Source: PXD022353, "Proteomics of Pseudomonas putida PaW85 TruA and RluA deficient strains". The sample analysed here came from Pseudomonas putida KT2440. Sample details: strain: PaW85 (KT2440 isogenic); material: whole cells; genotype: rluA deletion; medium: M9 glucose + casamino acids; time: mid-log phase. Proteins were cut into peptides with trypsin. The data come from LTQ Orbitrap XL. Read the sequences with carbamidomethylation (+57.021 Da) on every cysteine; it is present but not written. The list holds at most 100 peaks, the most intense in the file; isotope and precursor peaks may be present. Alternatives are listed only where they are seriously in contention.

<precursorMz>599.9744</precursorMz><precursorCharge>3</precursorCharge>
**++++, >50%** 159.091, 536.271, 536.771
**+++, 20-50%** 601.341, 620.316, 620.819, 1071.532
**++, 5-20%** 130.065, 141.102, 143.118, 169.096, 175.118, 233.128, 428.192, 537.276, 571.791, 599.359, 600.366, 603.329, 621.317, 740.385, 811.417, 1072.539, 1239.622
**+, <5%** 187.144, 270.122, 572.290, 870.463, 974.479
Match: ASWTLPAPYAHWLER
P(correct): 0.99
Lower-ranked matches: nothing close
Molecular formula: C86H120N22O21; Calculated mass: 1796.8998 Da; Precursor mass error: +0.9 ppm; Intensity explained: 82%; Bond coverage: 8 of 14; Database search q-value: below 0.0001; Protein: XenA (xenA, Q88NF7); Order not shown by the fragments: A1-L5, W12-E14
Annotated peaks: 141.102 int. PA-CO | 159.091 immonium W | 169.096 int. PA | 175.118 y1 | 428.192 b4-H2O | 536.271 y8²⁺ | 536.771 y8²⁺ iso1 | 537.276 y8²⁺ iso2 | 571.791 y9²⁺ | 572.290 y9²⁺ iso1 | 603.329 y4 | 620.316 y10²⁺ | 620.819 y10²⁺ iso1 | 621.317 y10²⁺ iso2 | 740.385 y5 | 811.417 y6 | 974.479 y7 | 1071.532 y8 | 1072.539 y8 iso1 | 1239.622 y10